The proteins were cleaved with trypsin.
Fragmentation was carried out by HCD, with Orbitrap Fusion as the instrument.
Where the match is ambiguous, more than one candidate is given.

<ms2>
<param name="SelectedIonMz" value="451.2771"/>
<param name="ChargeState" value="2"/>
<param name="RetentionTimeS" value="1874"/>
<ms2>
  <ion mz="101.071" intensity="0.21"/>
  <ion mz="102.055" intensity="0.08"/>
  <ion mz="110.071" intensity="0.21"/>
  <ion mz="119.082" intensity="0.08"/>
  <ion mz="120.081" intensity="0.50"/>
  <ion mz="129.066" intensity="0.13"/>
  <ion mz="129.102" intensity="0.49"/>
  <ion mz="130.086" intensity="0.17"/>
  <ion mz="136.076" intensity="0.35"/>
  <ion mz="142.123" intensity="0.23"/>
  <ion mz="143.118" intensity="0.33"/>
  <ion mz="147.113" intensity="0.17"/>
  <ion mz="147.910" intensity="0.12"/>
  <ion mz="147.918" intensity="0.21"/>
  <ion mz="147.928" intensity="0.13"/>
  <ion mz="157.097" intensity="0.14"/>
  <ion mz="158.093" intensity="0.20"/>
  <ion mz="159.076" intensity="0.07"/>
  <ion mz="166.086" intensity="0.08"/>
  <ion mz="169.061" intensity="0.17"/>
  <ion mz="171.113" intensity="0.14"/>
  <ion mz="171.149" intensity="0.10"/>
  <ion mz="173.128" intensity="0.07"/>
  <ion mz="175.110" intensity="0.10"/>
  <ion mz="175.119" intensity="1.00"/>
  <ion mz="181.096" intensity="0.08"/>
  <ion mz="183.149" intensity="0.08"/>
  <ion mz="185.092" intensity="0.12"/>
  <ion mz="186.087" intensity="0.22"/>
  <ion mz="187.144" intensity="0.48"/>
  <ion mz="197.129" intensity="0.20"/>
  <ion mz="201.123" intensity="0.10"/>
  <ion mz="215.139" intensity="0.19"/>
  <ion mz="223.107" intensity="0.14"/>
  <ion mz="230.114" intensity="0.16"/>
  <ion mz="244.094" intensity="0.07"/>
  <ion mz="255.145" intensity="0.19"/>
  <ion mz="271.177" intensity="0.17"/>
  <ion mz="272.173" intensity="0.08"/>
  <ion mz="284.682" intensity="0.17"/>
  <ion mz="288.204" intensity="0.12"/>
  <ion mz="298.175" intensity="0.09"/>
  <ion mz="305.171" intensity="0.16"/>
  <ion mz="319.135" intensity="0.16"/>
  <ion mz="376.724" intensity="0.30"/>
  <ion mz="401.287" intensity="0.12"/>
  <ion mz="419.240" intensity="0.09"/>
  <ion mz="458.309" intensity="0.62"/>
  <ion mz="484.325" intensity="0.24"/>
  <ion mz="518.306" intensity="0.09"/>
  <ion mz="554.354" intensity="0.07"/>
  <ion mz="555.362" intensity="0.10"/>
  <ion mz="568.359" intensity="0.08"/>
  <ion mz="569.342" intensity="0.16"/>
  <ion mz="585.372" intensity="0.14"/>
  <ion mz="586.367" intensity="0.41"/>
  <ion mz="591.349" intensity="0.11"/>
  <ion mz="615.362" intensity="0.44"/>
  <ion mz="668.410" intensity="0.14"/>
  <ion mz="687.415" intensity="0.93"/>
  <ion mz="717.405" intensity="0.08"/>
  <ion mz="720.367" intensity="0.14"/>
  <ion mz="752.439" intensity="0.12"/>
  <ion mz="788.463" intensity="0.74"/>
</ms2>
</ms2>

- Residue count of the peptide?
  Number of residues: 8.

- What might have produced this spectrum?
  ITTQGLIR, 99%

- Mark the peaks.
  y1 at 175.119; y2 at 288.204; y3 at 401.287; y4 at 458.309; y5 at 586.367; y6 at 687.415; y7 at 788.463; b2 at 215.139; y1-NH3 at 158.093; y2-NH3 at 271.177; y5-NH3 at 569.342; b2-H2O at 197.129; b3-H2O at 298.175; a2 at 187.144; immonium Q at 101.071

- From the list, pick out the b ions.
  b2.

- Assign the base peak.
  The signal at m/z 175.119 is annotated y1: the last residue (R), charge 1+.

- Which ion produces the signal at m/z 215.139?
  The annotation at m/z 215.139 is b2, which stands for the first 2 residues (IT), charge 1+.